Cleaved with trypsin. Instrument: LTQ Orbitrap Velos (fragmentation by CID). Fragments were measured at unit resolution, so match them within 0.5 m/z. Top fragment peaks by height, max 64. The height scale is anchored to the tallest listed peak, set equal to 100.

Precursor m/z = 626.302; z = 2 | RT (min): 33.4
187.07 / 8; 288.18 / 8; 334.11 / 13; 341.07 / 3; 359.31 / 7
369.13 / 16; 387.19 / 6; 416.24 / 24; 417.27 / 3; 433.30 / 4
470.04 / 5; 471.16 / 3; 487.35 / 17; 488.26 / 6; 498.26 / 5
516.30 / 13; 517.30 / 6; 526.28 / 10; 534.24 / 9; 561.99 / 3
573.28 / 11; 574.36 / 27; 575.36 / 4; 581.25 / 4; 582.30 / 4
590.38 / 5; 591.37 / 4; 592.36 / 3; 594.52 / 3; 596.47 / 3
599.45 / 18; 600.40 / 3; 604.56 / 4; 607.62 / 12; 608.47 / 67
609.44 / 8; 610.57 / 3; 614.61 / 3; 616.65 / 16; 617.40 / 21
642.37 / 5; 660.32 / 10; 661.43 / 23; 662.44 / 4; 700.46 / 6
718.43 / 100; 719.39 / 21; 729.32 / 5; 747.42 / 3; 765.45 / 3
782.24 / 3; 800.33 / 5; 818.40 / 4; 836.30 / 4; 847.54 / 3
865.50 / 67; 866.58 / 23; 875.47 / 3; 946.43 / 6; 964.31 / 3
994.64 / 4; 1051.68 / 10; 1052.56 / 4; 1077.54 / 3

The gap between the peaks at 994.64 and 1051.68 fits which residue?
The gap is 57.04, which matches glycine (G), residue mass 57.02.

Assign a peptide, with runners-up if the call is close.
EAGEFGSSAGALR
Est. probability: 0.95

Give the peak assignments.
288.18,y2
359.31,y3
369.13,b4-H2O
387.19,b4
416.24,y4
417.27,y4 isotope
433.30,y9++
487.35,y5
488.26,y5 isotope
516.30,b5-H2O
517.30,b5-H2O isotope
526.28,y11++
534.24,b5
561.99,y12++
573.28,b6-H2O
574.36,y6
575.36,y6 isotope
617.40,precursor-H2O++
660.32,b7-H2O
661.43,y7
662.44,y7 isotope
700.46,y8-H2O
718.43,y8
719.39,y8 isotope
747.42,b8-H2O
765.45,b8
818.40,b9-H2O
836.30,b9
847.54,y9-H2O
865.50,y9
866.58,y9 isotope
875.47,b10-H2O
946.43,b11-H2O
964.31,b11
994.64,y10
1051.68,y11
1052.56,y11 isotope
1077.54,b12

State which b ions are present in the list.
b4, b5, b8, b9, b11 and b12.

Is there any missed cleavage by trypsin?
Missed cleavages: none.